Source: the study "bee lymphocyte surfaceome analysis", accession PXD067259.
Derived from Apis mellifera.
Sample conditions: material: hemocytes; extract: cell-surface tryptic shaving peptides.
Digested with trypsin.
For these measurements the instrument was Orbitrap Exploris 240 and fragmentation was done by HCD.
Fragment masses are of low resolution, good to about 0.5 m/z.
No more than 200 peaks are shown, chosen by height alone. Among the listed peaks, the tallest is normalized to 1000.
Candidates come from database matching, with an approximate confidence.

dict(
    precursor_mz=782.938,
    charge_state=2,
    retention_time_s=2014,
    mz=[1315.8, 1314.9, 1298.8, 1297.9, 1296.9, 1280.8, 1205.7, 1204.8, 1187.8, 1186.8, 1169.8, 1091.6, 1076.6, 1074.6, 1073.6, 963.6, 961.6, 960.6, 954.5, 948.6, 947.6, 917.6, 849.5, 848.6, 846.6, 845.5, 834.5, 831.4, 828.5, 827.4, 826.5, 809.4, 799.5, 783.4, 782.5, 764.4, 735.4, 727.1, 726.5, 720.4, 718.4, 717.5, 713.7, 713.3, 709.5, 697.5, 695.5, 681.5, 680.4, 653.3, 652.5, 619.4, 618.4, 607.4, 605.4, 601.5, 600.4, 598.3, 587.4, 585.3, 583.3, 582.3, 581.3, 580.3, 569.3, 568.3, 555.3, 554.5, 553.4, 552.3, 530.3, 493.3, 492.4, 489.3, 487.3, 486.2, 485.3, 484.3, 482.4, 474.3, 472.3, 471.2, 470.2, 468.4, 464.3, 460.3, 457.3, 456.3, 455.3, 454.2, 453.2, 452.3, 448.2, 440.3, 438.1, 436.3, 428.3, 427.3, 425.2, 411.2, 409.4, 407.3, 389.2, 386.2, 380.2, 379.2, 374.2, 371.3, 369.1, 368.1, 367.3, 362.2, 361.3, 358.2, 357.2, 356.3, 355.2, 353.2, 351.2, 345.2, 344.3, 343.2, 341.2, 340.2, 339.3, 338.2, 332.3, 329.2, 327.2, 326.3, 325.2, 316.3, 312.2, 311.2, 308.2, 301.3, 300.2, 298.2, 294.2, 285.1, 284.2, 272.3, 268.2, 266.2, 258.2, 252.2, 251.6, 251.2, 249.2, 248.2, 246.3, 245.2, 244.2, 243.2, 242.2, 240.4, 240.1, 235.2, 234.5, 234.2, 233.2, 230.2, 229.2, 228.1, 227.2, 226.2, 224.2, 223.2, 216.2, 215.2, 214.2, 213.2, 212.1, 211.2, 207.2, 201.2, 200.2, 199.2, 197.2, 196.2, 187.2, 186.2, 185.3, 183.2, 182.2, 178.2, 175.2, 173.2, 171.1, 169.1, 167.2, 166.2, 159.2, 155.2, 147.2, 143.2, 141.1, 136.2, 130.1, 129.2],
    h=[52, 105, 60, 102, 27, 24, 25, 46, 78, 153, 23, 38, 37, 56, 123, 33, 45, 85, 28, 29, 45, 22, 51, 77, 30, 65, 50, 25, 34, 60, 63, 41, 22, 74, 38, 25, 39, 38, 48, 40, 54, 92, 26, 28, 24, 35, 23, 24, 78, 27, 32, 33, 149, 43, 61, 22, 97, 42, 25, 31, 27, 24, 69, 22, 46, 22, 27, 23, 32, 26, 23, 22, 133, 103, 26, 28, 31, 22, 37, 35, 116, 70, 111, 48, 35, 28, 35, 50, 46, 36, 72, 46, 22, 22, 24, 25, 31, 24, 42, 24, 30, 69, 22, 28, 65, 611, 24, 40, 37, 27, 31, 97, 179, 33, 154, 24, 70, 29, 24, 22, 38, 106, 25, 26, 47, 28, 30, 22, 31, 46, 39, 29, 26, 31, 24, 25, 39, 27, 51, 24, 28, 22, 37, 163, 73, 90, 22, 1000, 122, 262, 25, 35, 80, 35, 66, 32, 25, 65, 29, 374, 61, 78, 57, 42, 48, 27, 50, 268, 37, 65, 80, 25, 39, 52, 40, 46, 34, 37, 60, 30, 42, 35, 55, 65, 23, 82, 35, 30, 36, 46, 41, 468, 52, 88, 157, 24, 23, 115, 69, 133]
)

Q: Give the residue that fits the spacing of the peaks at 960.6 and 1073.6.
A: A gap of 113.0 fits leucine or isoleucine (L/I), residue mass 113.1.

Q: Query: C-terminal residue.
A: K, that is, lysine.

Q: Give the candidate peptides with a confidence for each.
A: IHQLLDQVEQITK
Confidence: 99%
Next best: none in contention

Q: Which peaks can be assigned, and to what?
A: 251.2 = b2; 379.2 = b3; 234.2 = b2-NH3; 223.2 = a2; 248.2 = y2; 361.3 = y3 or b3-H2O; 147.2 = y1; 1186.8 = y10; 618.4 = y5; 492.4 = b4; 129.2 = y1-H2O; 1073.6 = y9; 343.2 = y3-H2O; 1314.9 = y11; 489.3 = y4; 600.4 = y5-H2O; 717.5 = y6; 960.6 = y8; 1187.8 = y10 isotope; 848.6 = b7; 845.5 = y7; 380.2 = b3 isotope; 605.4 = b5; 233.2 = b2-H2O; 1074.6 = y9 isotope; 718.4 = y6 isotope; 1315.8 = y11 isotope; 849.5 = b7 isotope; 947.6 = b8; 961.6 = y8 isotope; 720.4 = b6; 1076.6 = b9; 464.3 = a4; 619.4 = y5 isotope; 846.6 = y7 isotope; 948.6 = b8 isotope; 601.5 = y5-H2O isotope; 493.3 = b4 isotope